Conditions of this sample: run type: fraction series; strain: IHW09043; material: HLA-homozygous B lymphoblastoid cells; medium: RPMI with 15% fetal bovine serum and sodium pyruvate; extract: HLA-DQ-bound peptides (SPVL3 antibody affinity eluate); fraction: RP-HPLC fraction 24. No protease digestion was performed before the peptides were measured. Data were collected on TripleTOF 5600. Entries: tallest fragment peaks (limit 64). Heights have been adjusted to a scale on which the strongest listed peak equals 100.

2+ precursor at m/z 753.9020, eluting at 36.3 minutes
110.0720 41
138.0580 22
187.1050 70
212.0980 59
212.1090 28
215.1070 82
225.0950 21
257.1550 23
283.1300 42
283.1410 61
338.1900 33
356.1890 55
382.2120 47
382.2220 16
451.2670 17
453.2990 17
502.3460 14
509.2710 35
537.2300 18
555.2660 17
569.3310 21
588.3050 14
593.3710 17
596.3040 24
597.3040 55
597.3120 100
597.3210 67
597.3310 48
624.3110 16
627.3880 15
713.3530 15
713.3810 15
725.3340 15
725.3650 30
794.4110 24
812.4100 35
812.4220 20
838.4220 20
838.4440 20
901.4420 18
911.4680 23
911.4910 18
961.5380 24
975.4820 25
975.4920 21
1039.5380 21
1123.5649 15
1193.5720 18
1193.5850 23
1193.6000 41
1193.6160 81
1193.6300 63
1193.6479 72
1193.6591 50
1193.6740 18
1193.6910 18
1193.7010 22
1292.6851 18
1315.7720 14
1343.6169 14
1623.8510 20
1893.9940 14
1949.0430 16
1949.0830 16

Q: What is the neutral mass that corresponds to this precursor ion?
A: The calculation (m/z − 1.00728) × 2 returns 1505.789 Da.

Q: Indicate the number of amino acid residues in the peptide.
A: A total of 15 residues.

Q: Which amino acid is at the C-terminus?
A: Leucine or isoleucine [L/I].

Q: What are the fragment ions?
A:
m/z 356.1890: y(3) +HSL
m/z 713.3530: y(6) +DEI
m/z 812.4100: y(7) +V
m/z 911.4910: y(8) +V
m/z 1039.5380: y(10) +GA
m/z 1193.6160: y(12) +PG
m/z 597.3120: y(12) 2+
m/z 1292.6851: y(13) +V
m/z 215.1070: b(2) +DV
m/z 596.3040: b(7)
m/z 794.4110: b(9) +VV
m/z 338.1900: y(3)-H2O
m/z 451.2670: y(4)-H2O
m/z 588.3050: y(12)-H2O 2+
m/z 187.1050: a(2)
m/z 283.1410: PGGA internal
m/z 382.2120: PGGAV internal
m/z 110.0720: imm H

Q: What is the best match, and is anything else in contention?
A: DVVPGGAVVDEIHSL
Reliability: high, 99%

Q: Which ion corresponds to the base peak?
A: m/z 597.3120 is assigned as y(12) 2+, that is, the last 12 residues (PGGAVVDEIHSL), charge 2+.

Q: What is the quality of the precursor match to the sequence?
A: With a calculated m/z of 753.8936, the error comes to +11.2 ppm.

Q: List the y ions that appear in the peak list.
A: y3, y6, y7, y8, y10, y12 and y13.